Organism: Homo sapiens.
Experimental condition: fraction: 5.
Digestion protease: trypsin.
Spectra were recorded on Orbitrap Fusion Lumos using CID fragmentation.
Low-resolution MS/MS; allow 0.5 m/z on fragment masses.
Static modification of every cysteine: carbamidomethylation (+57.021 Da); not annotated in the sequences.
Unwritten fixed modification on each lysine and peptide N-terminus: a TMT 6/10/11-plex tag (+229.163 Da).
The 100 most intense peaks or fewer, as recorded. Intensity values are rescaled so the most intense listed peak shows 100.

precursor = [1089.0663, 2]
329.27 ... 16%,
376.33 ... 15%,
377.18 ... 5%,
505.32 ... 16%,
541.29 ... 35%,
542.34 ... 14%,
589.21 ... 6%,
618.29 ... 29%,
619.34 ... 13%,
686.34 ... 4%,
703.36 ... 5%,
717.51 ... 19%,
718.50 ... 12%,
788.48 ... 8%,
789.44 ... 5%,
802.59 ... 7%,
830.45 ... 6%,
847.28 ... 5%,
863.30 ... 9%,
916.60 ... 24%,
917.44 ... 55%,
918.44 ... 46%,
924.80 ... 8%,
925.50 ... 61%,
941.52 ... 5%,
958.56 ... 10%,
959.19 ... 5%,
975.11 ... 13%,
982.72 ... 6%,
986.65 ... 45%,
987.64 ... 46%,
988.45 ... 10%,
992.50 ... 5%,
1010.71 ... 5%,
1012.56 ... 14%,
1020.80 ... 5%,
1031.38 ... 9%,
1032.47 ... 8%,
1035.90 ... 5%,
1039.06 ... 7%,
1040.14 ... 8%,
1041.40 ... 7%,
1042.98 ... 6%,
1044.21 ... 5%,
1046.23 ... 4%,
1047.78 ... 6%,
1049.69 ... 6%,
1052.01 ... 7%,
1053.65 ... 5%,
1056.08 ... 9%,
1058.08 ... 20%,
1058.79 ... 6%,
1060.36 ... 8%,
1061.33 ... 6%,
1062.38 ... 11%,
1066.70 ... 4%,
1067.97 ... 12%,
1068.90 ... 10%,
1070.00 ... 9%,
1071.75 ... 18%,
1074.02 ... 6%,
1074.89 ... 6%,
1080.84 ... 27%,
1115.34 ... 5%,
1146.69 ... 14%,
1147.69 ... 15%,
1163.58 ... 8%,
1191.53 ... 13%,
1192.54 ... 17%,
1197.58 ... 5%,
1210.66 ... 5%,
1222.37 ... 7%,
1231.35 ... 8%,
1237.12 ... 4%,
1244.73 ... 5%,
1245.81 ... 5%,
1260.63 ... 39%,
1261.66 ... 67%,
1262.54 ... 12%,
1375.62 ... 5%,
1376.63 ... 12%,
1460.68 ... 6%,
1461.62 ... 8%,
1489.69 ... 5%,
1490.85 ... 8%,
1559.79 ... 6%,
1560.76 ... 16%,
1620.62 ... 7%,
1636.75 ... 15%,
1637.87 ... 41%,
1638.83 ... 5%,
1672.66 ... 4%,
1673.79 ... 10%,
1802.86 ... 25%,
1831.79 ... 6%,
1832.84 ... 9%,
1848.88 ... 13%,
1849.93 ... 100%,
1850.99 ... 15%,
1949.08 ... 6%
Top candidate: VPDFNDNCPTAVLEK (firm)
Mods: only the fixed ones; Molecular formula: C90[13C]8H155N21[15N]2O30S; Calculated monoisotopic mass: 2176.1240 Da; Bond coverage: 12 of 14; From protein: Desmoglein-3 (DSG3, P32926); Position in protein: 485-499; Precursor neutral mass: 2176.118 Da
Identified fragments:
y(1)	376.33
y(2)	505.32
y(3)	618.29
y(4)	717.51
y(5)	788.48
y(7)	986.65
y(8)	1146.69
y(9)	1260.63
y(10)	1375.62
y(11)	1489.69
y(12)	1636.75
y(14)	1848.88
b(1)	329.27
b(3)	541.29
b(6)	917.44
b(7)	1031.38
b(8)	1191.53
b(11)	1460.68
b(12)	1559.79
y(14)-NH3	1831.79
a(8)	1163.58
p-NH3++	1080.84
y(1) isotope	377.18
b(3) isotope	542.34
y(3) isotope	619.34
y(5) isotope	789.44
b(7) isotope	1032.47